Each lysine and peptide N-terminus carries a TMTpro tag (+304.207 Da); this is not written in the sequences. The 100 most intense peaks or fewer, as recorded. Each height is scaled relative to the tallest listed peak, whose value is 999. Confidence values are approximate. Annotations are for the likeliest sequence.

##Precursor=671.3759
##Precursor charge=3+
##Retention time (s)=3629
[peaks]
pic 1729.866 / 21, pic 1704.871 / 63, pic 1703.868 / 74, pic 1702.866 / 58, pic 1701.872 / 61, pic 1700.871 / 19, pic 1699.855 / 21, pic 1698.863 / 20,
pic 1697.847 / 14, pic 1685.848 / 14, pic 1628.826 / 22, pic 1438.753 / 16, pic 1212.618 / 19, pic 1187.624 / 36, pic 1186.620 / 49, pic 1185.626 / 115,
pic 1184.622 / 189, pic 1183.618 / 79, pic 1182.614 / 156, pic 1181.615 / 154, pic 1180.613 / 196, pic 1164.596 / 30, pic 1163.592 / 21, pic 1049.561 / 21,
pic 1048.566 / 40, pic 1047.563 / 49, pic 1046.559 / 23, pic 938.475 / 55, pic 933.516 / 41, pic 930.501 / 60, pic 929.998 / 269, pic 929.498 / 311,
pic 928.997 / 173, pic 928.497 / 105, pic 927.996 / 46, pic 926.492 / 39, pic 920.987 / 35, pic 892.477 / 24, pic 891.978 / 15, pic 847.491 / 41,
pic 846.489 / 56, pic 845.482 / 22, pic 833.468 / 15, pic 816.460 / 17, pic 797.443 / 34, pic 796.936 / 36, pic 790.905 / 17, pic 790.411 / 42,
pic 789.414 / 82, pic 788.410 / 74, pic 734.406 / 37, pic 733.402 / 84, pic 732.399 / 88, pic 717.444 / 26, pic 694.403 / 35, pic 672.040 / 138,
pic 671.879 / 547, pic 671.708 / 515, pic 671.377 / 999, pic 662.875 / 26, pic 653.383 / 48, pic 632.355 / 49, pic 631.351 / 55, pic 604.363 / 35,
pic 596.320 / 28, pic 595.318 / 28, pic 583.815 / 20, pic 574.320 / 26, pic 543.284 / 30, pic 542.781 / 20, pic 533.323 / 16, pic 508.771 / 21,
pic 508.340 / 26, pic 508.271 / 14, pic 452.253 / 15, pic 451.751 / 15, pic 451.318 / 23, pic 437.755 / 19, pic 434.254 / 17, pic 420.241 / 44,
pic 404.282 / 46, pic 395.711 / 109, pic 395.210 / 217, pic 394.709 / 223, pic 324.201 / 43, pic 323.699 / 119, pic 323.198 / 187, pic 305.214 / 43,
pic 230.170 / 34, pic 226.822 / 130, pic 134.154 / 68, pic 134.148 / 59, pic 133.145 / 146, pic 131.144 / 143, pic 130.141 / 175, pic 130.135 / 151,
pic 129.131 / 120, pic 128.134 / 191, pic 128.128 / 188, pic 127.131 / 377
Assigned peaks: 671.377 = precursor^3 | 671.708 = precursor^3 13C | 127.131 = tag reporter | 128.134 = tag reporter | 128.128 = tag reporter | 130.141 = tag reporter | 130.135 = tag reporter | 133.145 = tag reporter | 131.144 = tag reporter | 672.040 = precursor^3 13C2 | 129.131 = tag reporter | 134.154 = tag reporter | 134.148 = tag reporter | 846.489 = b5 | 420.241 = b1 | 305.214 = cleaved tag | 847.491 = b5 13C | 796.936 = y12^2 | 694.403 = y4 | 604.363 = b3 | 797.443 = y12^2 13C | 717.444 = b4 | 508.340 = y2 | 451.318 = y1 | 583.815 = y8^2 | 533.323 = b2
Proposed peptides:
* DLALEMANRGEGK, 90%
Modifications: only the fixed ones | Elemental formula: C73[13C]14H148N20[15N]4O27S | Precursor error: +2.0 ppm | Matched intensity: 41% | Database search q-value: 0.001 | Observed mass: 2011.106 Da

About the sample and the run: The peptides result from digestion with trypsin. The peptides were measured on Orbitrap Fusion Lumos.